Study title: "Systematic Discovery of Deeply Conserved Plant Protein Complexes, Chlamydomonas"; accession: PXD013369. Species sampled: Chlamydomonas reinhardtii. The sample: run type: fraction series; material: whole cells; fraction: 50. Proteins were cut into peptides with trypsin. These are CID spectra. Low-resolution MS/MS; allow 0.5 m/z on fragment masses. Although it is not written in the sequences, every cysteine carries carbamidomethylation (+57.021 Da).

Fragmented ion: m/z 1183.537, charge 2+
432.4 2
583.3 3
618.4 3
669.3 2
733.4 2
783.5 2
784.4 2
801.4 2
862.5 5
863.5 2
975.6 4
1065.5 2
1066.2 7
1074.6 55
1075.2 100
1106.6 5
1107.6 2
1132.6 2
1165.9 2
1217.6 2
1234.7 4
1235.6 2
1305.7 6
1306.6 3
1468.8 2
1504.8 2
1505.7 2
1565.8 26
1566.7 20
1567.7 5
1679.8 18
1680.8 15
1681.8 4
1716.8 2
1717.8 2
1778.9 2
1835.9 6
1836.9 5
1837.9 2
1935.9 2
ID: SMPGSAGVNPYAQMIEDADGLDK (secure)
Modified residues: none | Chemical formula: C99H156N26O37S2 | Calculated monoisotopic mass: 2365.0566 Da | Share of listed intensity explained: 62% | Bond coverage: 14 of 22 | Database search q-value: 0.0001 | Protein's organism: Chlamydomonas reinhardtii | Order not fixed by the main ion series: S1-M2, P3-A6, A18-D19, G20-K23
Annotated peaks:
432.4 2 y(4)
583.3 3 unassigned
618.4 3 y(6)
669.3 2 b(8)-H2O
733.4 2 y(7)
783.5 2 b(9)-H2O
784.4 2 b(9)-NH3
801.4 2 b(9)
862.5 5 y(8)
863.5 2 y(8) isotope
975.6 4 y(9)
1065.5 2 y(21)-H2O++
1066.2 7 unassigned
1074.6 55 y(21)++
1075.2 100 unassigned
1106.6 5 y(10)
1107.6 2 y(10) isotope
1132.6 2 b(12)
1165.9 2 unassigned
1217.6 2 y(11)-NH3
1234.7 4 y(11)
1235.6 2 y(11) isotope
1305.7 6 y(12)
1306.6 3 y(12) isotope
1468.8 2 y(13)
1504.8 2 b(15)
1505.7 2 b(15) isotope
1565.8 26 y(14)
1566.7 20 y(14) isotope
1567.7 5 unassigned
1679.8 18 y(15)
1680.8 15 y(15) isotope
1681.8 4 unassigned
1716.8 2 unassigned
1717.8 2 unassigned
1778.9 2 y(16)
1835.9 6 y(17)
1836.9 5 y(17) isotope
1837.9 2 unassigned
1935.9 2 unassigned